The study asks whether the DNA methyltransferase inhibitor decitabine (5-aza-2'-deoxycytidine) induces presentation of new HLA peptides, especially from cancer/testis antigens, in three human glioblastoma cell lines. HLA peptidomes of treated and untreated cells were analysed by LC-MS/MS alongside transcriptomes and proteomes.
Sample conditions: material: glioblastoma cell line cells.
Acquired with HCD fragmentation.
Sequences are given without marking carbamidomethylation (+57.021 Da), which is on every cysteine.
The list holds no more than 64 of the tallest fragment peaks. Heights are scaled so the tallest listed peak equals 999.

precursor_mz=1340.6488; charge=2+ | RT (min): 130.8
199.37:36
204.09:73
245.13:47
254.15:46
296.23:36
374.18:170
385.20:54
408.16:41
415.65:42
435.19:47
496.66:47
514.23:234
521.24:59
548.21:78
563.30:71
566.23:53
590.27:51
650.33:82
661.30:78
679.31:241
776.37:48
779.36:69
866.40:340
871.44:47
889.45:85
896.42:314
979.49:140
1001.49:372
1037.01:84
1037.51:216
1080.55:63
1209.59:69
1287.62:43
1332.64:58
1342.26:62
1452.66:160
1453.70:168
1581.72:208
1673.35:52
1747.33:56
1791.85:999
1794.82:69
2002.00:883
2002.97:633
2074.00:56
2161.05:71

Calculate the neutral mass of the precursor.
Taking the proton mass 1.00728 off the m/z and then multiplying by 2 gives 2679.283 Da.

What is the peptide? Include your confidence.
IMEFSAPLPLENETEISESGMTVR - 0.99

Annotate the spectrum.
| m/z | ion |
|---|---|
| 1791.85 | y16+ |
| 2002.00 | y18+ |
| 1001.49 | y18++ |
| 866.40 | y8+ |
| 896.42 | y16++ |
| 679.31 | b6+ |
| 1581.72 | y14+ |
| 374.18 | b3+ |
| 1453.70 | b13-H2O+ |
| 1452.66 | y13+ |
| 979.49 | y9+ |
| 889.45 | b8+ |
| 1037.01 | y19++ |
| 650.33 | y6+ |
| 661.30 | b6-H2O+ |
| 563.30 | y5+ |
| 1209.59 | y11+ |
| 779.36 | y7+ |
| 521.24 | b4+ |
| 590.27 | b5-H2O+ |
| 776.37 | b7+ |
| 435.19 | internal EFSA |
| 245.13 | b2+ |
| 871.44 | b8-H2O+ |
| 408.16 | internal MEF |

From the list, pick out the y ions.
y5, y6, y7, y8, y9, y11, y13, y14, y16, y18 and y19.

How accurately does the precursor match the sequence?
Theory gives m/z 1340.6459; the error is then +2.2 ppm.